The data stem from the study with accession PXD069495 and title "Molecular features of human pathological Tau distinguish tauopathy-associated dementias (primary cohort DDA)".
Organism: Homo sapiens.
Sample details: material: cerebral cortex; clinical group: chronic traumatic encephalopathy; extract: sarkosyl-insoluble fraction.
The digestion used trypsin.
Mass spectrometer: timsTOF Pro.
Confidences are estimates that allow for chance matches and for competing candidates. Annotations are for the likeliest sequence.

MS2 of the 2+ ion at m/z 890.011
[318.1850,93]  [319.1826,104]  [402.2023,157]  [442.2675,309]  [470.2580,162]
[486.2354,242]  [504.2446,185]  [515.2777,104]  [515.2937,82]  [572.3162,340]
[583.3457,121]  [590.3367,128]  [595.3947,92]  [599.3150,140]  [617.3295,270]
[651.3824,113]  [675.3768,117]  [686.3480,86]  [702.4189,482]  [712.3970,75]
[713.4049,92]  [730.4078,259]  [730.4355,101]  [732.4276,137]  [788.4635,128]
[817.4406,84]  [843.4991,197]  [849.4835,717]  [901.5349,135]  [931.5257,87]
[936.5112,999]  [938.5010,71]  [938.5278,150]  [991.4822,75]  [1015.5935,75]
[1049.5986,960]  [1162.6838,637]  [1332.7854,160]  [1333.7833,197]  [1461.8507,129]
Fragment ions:
| m/z | ion |
|---|---|
| 651.3824 | y(5) |
| 849.4835 | y(7) +PT |
| 936.5112 | y(8) +S |
| 1049.5986 | y(9) +L |
| 1162.6838 | y(10) +L |
| 1332.7854 | y(12) +GL |
| 318.1850 | b(3) +FGL |
| 504.2446 | b(5) +EG |
| 617.3295 | b(6) +L |
| 730.4078 | b(7) +L |
| 843.4991 | b(8) +L |
| 486.2354 | b(5)-H2O |
| 599.3150 | b(6)-H2O |
| 712.3970 | b(7)-H2O |
| 702.4189 | a(7) |
| 1333.7833 | y(12) isotope |
ID: FGLEGLLLSPTYLSLR
Estimated confidence: 0.99
Mods: none | Theoretical neutral mass: 1777.9978 Da | Cleavages seen: 8 of 15 | Precursor neutral mass: 1778.007 Da